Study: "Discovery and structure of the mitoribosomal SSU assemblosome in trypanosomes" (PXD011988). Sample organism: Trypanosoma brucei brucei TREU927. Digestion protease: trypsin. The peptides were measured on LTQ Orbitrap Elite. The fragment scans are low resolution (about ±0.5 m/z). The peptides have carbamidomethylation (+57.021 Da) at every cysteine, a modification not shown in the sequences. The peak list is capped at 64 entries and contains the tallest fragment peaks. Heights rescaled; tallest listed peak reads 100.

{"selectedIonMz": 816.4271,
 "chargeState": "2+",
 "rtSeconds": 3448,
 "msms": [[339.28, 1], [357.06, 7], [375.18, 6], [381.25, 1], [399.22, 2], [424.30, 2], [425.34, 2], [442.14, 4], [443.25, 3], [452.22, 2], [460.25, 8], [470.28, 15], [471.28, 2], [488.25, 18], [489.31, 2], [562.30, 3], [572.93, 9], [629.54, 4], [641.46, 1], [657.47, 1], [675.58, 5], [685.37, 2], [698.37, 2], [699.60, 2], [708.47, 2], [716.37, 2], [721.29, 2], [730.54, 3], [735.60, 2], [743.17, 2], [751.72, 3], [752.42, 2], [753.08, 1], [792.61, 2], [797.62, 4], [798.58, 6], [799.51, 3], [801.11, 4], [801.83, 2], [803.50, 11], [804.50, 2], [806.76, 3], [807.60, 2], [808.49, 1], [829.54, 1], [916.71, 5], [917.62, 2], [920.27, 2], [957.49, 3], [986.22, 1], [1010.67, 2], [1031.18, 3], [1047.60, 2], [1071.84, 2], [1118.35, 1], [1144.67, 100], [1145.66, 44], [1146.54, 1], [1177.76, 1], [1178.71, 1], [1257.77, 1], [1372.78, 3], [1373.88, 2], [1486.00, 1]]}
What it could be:
1. TASDIPMIQLCAALK	99%
Modifications: only the fixed ones
Chemical formula: C70H122N18O22S2
Calculated monoisotopic mass: 1630.8422 Da
Precursor mass error: -1.6 ppm
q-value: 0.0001
Organism: Trypanosoma brucei
Stretches of unproven order: T1-A2, S3-D4, C11-K15
Fragment matches:
b4-18: 357.06
b4: 375.18
a5: 460.25
b5-18: 470.28
b5-18 13C: 471.28
b5: 488.25
b5 13C: 489.31
y5: 562.30
y10(2+): 572.93
y11(2+): 629.54
y6: 675.58
b7: 716.37
y13(2+): 730.54
y7: 803.50
y7 13C: 804.50
y8: 916.71
y8 13C: 917.62
b9: 957.49
y9: 1047.60
y10: 1144.67
y10 13C: 1145.66